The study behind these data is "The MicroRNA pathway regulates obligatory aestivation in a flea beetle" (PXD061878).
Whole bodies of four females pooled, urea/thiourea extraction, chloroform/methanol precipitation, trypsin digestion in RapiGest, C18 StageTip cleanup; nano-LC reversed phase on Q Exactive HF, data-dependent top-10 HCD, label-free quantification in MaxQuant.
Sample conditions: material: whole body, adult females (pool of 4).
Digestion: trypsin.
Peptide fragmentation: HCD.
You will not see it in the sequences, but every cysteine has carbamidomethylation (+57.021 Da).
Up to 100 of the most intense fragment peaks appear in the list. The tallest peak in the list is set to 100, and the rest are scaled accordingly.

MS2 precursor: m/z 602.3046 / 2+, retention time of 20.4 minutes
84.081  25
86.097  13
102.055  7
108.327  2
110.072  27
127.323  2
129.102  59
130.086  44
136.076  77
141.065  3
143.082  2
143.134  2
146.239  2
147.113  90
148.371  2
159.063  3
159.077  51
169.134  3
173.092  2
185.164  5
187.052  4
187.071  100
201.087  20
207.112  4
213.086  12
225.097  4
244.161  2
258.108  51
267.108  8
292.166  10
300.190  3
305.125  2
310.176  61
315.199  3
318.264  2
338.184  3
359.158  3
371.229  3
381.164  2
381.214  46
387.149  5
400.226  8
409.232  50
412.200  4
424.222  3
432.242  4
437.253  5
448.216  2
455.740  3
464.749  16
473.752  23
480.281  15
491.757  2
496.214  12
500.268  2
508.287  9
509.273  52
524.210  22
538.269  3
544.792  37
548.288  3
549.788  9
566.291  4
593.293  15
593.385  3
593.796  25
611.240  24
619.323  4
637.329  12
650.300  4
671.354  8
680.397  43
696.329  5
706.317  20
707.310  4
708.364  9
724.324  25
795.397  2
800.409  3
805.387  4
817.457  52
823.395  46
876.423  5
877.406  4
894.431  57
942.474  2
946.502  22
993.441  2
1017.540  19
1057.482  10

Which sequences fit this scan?
DAAEHSLVAYK [confident]

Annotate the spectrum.
84.081 Imm-K-17, 86.097 Imm-L/I, 102.055 Imm-E, 110.072 Imm-H, 129.102 y1-18, 130.086 y1-17, 136.076 Imm-Y, 143.082 internal AA, 147.113 y1, 159.077 a2, 173.092 internal AE-28, 187.071 b2, 201.087 internal AE, 225.097 internal HS, 258.108 b3, 267.108 internal EH, 292.166 y2-18, 300.190 internal SLV, 310.176 y2, 338.184 internal HSL, 359.158 a4, 371.229 internal SLVA, 381.214 y3, 387.149 b4, 400.226 y7-18^2, 409.232 y7^2, 412.200 b8^2, 437.253 internal HSLV, 464.749 y8-18^2, 473.752 y8^2, 480.281 y4, 496.214 a5, 500.268 y9-18^2, 509.273 y9^2, 524.210 b5, 544.792 y10^2, 593.293 precursor-18^2, 593.796 precursor-17^2, 611.240 b6, 680.397 y6, 696.329 a7, 706.317 b7-18, 724.324 b7, 795.397 a8, 805.387 b8-18, 817.457 y7, 823.395 b8, 876.423 b9-18, 894.431 b9, 946.502 y8, 1017.540 y9

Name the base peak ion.
The ion b2 accounts for m/z 187.071: the first 2 residues (DA), charge 1+.

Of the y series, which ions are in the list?
y1, y2, y3, y4, y6, y7, y8, y9 and y10.

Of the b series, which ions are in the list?
b2, b3, b4, b5, b6, b7, b8 and b9.

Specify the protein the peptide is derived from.
14-3-3 protein epsilon (PSYICH_LOCUS3145, A0A9P0CH04), residues 143 to 153.